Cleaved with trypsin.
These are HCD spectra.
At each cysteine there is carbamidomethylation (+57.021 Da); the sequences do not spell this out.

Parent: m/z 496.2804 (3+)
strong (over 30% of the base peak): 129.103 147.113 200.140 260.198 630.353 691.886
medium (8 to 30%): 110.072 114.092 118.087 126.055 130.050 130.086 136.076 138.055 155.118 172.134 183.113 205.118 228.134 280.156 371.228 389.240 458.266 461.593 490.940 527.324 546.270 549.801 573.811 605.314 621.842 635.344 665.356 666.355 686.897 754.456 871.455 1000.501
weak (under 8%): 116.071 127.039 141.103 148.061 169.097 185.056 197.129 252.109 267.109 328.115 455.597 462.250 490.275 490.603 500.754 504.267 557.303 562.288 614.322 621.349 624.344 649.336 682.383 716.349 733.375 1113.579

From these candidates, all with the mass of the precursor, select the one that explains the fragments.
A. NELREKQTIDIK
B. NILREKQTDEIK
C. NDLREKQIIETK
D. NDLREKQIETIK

Best fit: B

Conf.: very high, 99%
Peak labels:
mz,ion
129.10,y1-H2O
130.09,y1-NH3
147.11,y1
200.14,a2
228.13,b2
260.20,y2
371.23,y3-H2O
389.24,y3
458.27,y11+++
490.28,precursor-H2O+++
490.60,precursor-NH3+++
490.94,precursor-NH3+++ isotope
504.27,y4
549.80,b9++
573.81,y9++
605.31,y5
614.32,b10++
621.35,y10-H2O++
621.84,y10-NH3++
630.35,y10++
686.90,y11++
716.35,y6-NH3
733.38,y6
754.46,b6